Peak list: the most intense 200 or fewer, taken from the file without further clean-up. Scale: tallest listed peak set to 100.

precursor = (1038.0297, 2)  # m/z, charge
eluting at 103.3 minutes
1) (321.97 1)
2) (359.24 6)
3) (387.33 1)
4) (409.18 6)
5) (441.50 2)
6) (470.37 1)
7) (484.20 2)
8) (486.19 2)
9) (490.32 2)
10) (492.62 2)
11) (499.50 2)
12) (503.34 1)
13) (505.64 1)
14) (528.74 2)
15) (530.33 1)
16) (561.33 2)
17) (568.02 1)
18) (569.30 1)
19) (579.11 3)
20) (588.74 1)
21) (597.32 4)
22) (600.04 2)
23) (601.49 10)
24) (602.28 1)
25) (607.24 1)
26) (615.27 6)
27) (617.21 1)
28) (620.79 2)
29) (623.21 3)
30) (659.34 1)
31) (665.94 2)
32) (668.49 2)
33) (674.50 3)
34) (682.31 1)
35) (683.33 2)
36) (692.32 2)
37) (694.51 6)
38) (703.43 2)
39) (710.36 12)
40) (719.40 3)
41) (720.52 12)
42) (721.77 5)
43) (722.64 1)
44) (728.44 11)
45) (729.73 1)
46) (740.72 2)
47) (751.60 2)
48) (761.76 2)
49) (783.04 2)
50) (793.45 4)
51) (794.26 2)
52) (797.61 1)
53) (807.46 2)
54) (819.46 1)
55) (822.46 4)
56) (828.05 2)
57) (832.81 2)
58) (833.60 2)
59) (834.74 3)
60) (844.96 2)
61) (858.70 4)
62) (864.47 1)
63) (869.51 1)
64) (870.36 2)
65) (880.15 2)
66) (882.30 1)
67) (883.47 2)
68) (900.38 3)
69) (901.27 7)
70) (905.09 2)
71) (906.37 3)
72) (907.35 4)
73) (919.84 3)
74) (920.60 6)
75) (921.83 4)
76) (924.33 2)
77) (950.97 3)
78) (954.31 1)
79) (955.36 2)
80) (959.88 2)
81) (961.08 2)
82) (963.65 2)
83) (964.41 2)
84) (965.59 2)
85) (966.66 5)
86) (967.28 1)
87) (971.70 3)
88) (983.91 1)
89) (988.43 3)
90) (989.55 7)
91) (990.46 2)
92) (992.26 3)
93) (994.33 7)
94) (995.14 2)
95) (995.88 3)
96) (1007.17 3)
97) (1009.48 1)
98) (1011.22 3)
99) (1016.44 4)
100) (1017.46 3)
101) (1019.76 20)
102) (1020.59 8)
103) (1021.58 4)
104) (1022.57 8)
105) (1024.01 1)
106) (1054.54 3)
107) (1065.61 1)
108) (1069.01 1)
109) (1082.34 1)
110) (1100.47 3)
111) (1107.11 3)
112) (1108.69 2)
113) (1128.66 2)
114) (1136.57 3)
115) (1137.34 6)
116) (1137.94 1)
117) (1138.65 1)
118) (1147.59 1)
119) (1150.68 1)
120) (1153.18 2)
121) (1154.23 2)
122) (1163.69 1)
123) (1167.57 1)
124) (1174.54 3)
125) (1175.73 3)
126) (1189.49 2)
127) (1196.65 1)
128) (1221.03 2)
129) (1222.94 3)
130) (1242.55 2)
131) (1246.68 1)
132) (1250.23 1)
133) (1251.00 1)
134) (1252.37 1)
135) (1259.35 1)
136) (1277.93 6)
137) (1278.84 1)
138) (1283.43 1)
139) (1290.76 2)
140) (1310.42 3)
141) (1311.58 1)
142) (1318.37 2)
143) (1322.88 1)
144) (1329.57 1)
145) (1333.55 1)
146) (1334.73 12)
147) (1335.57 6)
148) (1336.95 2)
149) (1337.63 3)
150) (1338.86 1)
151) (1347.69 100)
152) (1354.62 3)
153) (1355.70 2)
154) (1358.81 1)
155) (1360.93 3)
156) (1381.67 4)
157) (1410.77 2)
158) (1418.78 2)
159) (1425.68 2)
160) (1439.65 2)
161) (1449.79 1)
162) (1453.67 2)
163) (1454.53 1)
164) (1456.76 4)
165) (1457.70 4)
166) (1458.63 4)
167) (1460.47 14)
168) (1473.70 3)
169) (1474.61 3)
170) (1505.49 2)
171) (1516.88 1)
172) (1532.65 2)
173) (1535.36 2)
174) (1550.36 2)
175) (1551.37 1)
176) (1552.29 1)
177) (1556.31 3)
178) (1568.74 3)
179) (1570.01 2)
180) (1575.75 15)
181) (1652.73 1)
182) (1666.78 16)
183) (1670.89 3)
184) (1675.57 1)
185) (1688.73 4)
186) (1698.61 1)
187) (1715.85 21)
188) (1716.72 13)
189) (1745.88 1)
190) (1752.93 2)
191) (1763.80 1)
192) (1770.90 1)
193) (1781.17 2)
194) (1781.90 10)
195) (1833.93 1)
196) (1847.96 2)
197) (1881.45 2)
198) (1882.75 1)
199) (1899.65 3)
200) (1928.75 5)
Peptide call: SSVILDLPLDDNVDAVDFK
Match probability: 99%
Modifications: none; Chemical formula: C92H147N21O33; Monoisotopic mass: 2074.0470 Da; Precursor error: -1.0 ppm; Cleavages seen: 11 of 18; From protein: Glycerophosphocholine phosphodiesterase GDE1 (GDE1, Q02979); Protein positions: 742-760; Order taken from the database: S1-I4, P8-D10, A15-V16, F18-K19
What each peak is:
mz,ion
359.24,a4+
409.18,y3+
579.11,y5+
597.32,b6-H2O+
615.27,b6+
674.50,y12++
694.51,y6+
710.36,b7-H2O+
728.44,b7+
793.45,y7+
794.26,y7+ isotope
907.35,y8+
920.60,b9-H2O+
1022.57,y9+
1347.69,y12+
1381.67,b13+
1460.47,y13+
1575.75,y14+
1666.78,b16+
1670.89,y15-H2O+
1688.73,y15+
1781.90,b17+

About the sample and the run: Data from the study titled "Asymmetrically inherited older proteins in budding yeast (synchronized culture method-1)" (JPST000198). The biological source of the sample is Saccharomyces cerevisiae. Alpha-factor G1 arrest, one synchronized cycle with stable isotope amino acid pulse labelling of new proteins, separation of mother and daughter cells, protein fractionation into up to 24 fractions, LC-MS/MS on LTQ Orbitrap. Experimental condition: material: daughter cells; treatment: alpha-factor synchronization; time: one cell cycle after G1 release; fraction: fraction 1. The proteins were cleaved with trypsin. Instrument | LTQ Orbitrap. Fragment tolerance: 0.5 m/z.